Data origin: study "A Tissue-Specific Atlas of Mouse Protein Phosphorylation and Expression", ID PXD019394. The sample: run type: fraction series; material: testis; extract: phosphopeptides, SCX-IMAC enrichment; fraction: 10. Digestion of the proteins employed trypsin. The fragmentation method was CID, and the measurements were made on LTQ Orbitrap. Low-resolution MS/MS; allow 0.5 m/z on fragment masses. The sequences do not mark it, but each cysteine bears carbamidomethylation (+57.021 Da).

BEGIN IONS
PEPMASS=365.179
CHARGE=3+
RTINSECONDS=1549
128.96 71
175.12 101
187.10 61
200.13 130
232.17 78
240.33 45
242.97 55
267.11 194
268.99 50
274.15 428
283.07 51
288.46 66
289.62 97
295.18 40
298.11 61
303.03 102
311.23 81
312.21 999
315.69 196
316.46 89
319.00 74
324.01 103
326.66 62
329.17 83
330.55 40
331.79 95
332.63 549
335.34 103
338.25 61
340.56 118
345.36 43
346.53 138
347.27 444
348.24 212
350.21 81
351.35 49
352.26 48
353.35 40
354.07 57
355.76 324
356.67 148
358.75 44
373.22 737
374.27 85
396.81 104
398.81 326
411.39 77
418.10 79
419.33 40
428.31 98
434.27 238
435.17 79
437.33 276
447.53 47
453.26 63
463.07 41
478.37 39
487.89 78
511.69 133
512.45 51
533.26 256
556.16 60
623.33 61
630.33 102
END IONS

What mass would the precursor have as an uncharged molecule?
1092.515 Da, which is the difference m/z − 1.00728 multiplied by 3.

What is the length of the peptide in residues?
Number of residues: 9.

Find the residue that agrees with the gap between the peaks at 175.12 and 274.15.
Difference 99.03, in line with valine (V) (residue mass 99.07).

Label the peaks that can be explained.
y1 at 175.12, b2 at 200.13, b5-H3PO4++ at 232.17, y4++ at 267.11, y2 at 274.15, b6-H3PO4++ at 312.21, y5++ at 315.69, parent-H3PO4+++ at 332.63, y3 at 373.22, y3 M+1 at 374.27, y7-H3PO4++ at 398.81, b8-H3PO4++ at 411.39, y8++ at 511.69, y4 at 533.26, b6-H3PO4 at 623.33, y5 at 630.33

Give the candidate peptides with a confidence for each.
- AKS[Phospho]PPCVVR (prob. 99%)

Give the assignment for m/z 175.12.
Peak at m/z 175.12, assigned y1: the last residue (R), charge 1+.